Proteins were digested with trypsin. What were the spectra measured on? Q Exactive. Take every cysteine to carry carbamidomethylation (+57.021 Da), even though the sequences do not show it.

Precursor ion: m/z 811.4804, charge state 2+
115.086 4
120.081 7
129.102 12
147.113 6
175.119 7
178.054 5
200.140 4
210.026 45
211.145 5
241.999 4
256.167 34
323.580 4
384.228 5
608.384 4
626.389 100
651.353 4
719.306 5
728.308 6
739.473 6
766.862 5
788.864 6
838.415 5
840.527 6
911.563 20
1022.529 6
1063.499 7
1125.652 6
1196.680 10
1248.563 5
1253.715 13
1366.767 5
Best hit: AALIGADVATIPPATLK
Match confidence: 0.99
Modified residues: none; Molecular formula: C74H128N18O22; Explained intensity: 62%; Backbone bonds with an ion: 9 of 16; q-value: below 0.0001; Measured neutral mass: 1620.946 Da
Fragment ions: 147.113 is y1+, 626.389 is y6+, 739.473 is y7+, 840.527 is y8+, 911.563 is y9+, 1125.652 is y11+, 1196.680 is y12+, 1253.715 is y13+, 256.167 is b3+, 129.102 is y1-H2O+, 608.384 is y6-H2O+, 115.086 is a2+, 211.145 is int IP